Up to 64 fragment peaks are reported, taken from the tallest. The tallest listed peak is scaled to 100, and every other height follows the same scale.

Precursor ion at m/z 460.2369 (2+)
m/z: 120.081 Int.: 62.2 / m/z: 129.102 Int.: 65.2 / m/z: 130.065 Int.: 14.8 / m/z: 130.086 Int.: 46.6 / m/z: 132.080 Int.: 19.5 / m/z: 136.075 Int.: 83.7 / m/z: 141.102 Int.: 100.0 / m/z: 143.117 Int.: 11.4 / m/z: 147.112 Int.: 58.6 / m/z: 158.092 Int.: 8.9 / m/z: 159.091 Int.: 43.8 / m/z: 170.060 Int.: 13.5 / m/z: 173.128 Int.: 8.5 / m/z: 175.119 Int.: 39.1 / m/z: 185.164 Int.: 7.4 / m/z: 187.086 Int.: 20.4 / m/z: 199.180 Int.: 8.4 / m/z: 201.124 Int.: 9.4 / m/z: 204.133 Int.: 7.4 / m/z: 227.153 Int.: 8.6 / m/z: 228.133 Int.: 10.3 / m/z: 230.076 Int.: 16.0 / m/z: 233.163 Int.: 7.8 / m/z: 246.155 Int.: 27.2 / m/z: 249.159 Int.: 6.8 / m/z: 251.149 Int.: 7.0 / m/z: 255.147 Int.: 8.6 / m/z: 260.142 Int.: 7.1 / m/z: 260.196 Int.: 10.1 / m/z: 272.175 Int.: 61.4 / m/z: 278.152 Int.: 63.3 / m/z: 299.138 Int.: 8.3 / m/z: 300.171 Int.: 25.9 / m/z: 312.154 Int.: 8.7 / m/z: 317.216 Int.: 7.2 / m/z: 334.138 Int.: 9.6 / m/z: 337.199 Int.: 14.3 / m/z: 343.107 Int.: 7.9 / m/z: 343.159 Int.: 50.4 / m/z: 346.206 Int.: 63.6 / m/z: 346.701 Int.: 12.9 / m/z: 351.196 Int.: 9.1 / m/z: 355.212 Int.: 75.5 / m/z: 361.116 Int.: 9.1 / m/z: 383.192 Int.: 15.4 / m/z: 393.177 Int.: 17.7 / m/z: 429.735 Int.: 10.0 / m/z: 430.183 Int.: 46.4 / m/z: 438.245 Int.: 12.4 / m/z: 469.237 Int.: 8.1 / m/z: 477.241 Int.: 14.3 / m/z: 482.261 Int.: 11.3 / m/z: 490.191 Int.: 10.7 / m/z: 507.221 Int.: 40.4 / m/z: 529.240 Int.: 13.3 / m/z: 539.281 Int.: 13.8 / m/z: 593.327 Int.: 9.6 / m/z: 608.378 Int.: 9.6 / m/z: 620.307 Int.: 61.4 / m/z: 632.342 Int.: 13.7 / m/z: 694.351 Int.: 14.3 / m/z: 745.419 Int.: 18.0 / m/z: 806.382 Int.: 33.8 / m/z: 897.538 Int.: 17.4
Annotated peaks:
- y_1 +K, 147.11
- y_2 +M, 278.15
- y_3 +D, 393.18
- y_4 +N, 507.22
- y_5 +I, 620.31
- y_6 +W, 806.38
- b_2 +IW, 300.17
- y_1-H2O, 129.10
- y_1-NH3, 130.09
- y_2-H2O, 260.14
- y_4-NH3, 490.19
- a_2, 272.18
- int. IND, 343.16
- int. NDM, 361.12
- int. WIND, 529.24
- Imm-W, 159.09
Suggested sequence: IWINDMK [confident, 99%]
Modifications: none
Formula: C42H66N10O11S
Theoretical neutral mass: 918.4633 Da
Bond coverage: 6 of 6
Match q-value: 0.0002
Taxon: Mus musculus
Measured neutral mass: 918.459 Da
Order taken from the database: none

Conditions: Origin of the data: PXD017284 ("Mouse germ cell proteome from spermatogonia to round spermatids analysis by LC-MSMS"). The sample originates from Mus musculus. The sample: material: male germ cells; fraction: fraction 4. The sample was digested using trypsin. Acquisition: HCD on Q Exactive HF.